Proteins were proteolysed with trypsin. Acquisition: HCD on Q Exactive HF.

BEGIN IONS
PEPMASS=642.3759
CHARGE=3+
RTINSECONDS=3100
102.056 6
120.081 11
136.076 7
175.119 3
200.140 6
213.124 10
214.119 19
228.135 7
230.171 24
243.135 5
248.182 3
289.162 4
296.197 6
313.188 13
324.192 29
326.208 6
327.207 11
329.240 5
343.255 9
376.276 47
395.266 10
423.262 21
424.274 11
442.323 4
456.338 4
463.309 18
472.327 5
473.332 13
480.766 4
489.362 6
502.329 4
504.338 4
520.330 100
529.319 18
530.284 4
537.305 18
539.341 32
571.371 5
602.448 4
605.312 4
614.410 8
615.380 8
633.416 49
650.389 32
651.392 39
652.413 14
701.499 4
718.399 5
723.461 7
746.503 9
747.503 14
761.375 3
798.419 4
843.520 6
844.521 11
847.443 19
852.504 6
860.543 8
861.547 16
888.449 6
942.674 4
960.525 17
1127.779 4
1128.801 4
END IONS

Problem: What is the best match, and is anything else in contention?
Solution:
  (tmt)-VEM(ox)LEIIEAIYK(tmt): 0.99

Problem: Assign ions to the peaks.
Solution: 102.056 [Imm-E], 136.076 [Imm-Y], 230.171 [tag ion], 329.240 [b1], 376.276 [y1], 539.341 [y2], 605.312 [b3], 652.413 [y3], 718.399 [b4], 723.461 [y4], 847.443 [b5], 852.504 [y5], 960.525 [b6]